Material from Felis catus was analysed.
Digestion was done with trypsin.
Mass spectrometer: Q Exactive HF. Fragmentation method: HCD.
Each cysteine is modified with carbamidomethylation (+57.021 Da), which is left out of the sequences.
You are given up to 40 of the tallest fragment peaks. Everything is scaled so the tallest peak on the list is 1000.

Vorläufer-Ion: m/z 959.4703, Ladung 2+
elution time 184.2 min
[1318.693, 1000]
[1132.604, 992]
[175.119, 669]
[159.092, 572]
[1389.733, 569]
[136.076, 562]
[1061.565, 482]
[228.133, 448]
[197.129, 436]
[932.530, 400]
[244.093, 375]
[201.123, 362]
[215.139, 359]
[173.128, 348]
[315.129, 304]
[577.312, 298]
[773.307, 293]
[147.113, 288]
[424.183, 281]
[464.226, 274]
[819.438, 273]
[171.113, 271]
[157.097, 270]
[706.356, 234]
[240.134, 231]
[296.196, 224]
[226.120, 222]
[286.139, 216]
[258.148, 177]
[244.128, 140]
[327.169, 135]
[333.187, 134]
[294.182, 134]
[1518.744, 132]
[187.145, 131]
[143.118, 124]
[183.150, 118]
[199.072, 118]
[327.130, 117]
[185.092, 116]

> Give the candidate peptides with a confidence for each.
DGLNEAWAELLELMGTR
Est. probability: 99%

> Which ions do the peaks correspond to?
143.118 int(GL-CO), 159.092 immonium W, 171.113 int(GL), 175.119 y1, 228.133 int(LN), 244.093 int(NE), 258.148 a3, 286.139 b3, 315.129 int(NEA), 333.187 y3, 464.226 y4, 577.312 y5, 706.356 y6, 819.438 y7, 932.530 y8, 1061.565 y9, 1132.604 y10, 1318.693 y11, 1389.733 y12, 1518.744 y13

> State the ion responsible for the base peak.
Ion: y11. m/z: 1318.693. Corresponds to the last 11 residues (WAELLELMGTR), charge 1+.

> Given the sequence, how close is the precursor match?
Calculated m/z 959.4724 implies an error of -2.2 ppm.

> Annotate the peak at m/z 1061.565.
At m/z 1061.565 the ion is y9, which denotes the last 9 residues (ELLELMGTR), charge 1+.

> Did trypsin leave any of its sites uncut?
Missed sites: 0.